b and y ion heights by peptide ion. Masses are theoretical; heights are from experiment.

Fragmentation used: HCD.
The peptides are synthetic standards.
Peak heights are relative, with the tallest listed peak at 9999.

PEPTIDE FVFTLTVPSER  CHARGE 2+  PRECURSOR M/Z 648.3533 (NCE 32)
1) (175.119 1000) y_1
2) (247.144 4799) b_2
3) (391.194 200) y_3
4) (394.213 800) b_3
5) (488.246 6498) y_4
6) (495.260 700) b_4
7) (587.315 2900) y_5
8) (688.362 9999) y_6
9) (801.446 5400) y_7
10) (902.494 5600) y_8
11) (1049.563 7797) y_9
12) (1148.631 200) y_10

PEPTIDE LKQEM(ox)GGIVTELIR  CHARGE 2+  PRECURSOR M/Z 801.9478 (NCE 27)
1) (175.119 3999) y_1
2) (242.186 7997) b_2
3) (370.245 7997) b_3
4) (401.287 3999) y_3
5) (499.287 1999) b_4
6) (631.377 7997) y_5
7) (681.358 6000) y_12++
8) (730.446 7997) y_6
9) (745.406 9999) y_13++
10) (900.551 3999) y_8
11) (957.573 9999) y_9
12) (972.518 1999) b_9
13) (1104.608 6000) y_10
14) (1233.651 7997) y_11
15) (1361.709 7997) y_12

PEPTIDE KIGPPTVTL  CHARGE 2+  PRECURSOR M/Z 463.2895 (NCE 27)
1) (132.102 4899) y_1
2) (233.150 9999) y_2
3) (242.186 600) b_2
4) (297.684 100) b_6++
5) (299.208 400) b_3
6) (332.218 200) y_3
7) (396.261 300) b_4
8) (397.742 1300) b_8++
9) (493.313 200) b_5
10) (530.318 300) y_5
11) (594.361 3200) b_6
12) (627.371 600) y_6
13) (684.393 400) y_7
14) (693.429 9901) b_7
15) (794.477 4599) b_8

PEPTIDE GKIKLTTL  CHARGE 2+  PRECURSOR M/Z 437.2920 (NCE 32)
1) (132.102 8197) y_1
2) (186.124 9999) b_2
3) (233.150 3601) y_2
4) (270.697 200) b_5++
5) (299.208 3601) b_3
6) (321.221 500) b_6++
7) (334.197 700) y_3
8) (371.745 600) b_7++
9) (408.781 900) y_7++
10) (427.303 1300) b_4
11) (447.281 600) y_4
12) (540.387 2099) b_5
13) (575.376 4899) y_5
14) (641.434 3100) b_6
15) (688.460 7597) y_6
16) (742.482 2700) b_7

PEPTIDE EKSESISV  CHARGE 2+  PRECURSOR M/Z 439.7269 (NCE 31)
1) (118.086 5297) y_1
2) (205.118 9999) y_2
3) (258.145 700) b_2
4) (345.177 900) b_3
5) (474.219 400) b_4
6) (561.251 1100) b_5
7) (621.309 200) y_6
8) (674.336 600) b_6
9) (749.404 100) y_7
10) (761.368 300) b_7

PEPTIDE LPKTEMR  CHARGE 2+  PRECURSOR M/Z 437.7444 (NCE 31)
1) (175.119 600) y_1
2) (211.144 500) b_2
3) (306.159 1700) y_2
4) (332.676 1200) y_5++
5) (339.239 100) b_3
6) (381.202 9999) y_6++
7) (435.202 500) y_3
8) (536.250 5000) y_4
9) (664.345 3999) y_5
10) (761.397 2700) y_6

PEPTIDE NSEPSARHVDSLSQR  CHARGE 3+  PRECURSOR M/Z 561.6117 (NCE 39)
1) (175.119 2300) y_1
2) (202.082 1800) b_2
3) (303.178 400) y_2
4) (331.125 700) b_3
5) (390.210 700) y_3
6) (471.244 400) y_8++
7) (503.294 400) y_4
8) (549.294 700) y_9++
9) (584.813 500) y_10++
10) (590.326 4299) y_5
11) (628.329 2199) y_11++
12) (676.855 9999) y_12++
13) (705.353 1999) y_6
14) (741.376 900) y_13++
15) (784.892 800) y_14++
16) (804.421 900) y_7
17) (941.480 1100) y_8

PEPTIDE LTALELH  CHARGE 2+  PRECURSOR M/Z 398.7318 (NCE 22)
1) (156.077 1400) y_1
2) (215.139 4399) b_2
3) (269.161 1100) y_2
4) (291.666 200) y_5++
5) (342.190 500) y_6++
6) (398.203 900) y_3
7) (511.287 2099) y_4
8) (528.303 300) b_5
9) (582.325 9999) y_5
10) (683.372 4799) y_6

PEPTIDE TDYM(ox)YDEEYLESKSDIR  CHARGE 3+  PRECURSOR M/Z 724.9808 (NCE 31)
1) (175.119 1100) y_1
2) (217.082 3000) b_2
3) (288.203 9999) y_2
4) (353.198 600) y_6++
5) (380.145 2199) b_3
6) (403.230 200) y_3
7) (474.261 400) y_8++
8) (490.262 1500) y_4
9) (527.181 1300) b_4
10) (555.793 1000) y_9++
11) (618.357 800) y_5
12) (620.314 300) y_10++
13) (684.836 1400) y_11++
14) (705.389 2800) y_6
15) (742.349 3501) y_12++
16) (823.881 8700) y_13++
17) (834.432 3200) y_7
18) (897.399 3401) y_14++
19) (947.516 2300) y_8
20) (978.930 1600) y_15++
21) (1036.444 700) y_16++
22) (1110.579 1400) y_9
23) (1239.622 600) y_10
24) (1368.664 200) y_11
25) (1483.691 200) y_12